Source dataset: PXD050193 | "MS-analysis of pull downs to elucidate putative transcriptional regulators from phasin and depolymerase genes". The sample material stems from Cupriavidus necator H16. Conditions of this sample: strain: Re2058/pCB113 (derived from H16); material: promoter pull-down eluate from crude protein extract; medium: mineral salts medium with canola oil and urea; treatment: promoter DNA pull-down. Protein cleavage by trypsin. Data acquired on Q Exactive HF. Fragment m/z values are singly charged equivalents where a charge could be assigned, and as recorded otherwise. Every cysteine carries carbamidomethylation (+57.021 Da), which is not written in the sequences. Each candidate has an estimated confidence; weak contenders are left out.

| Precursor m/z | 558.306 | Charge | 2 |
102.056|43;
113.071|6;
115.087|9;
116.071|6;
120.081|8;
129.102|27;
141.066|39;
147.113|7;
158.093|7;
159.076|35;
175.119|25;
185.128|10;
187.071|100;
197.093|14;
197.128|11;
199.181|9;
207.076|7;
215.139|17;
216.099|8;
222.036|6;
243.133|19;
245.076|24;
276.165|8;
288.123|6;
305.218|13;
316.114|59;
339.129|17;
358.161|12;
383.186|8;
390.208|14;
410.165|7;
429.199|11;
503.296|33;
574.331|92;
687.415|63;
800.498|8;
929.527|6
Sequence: ADELLALNTR (confident, 99%)
Mods: none; Calculated monoisotopic mass: 1114.5982 Da; Intensity explained: 75%; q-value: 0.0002; Neutral mass: 1114.597 Da; Stretches of unproven order: A1-D2
Peak annotations: 187.071 is b2, 574.331 is y5, 687.415 is y6, 316.114 is b3, 102.056 is Imm-E, 159.076 is a2, 503.296 is y4, 175.119 is y1, 245.076 is int(DE), 243.133 is int(EL), 215.139 is int(EL-CO), 390.208 is y3, 358.161 is int(DEL), 429.199 is b4, 185.128 is int(LA), 216.099 is int(NT), 276.165 is y2, 800.498 is y7, 158.093 is y1-NH3, 288.123 is a3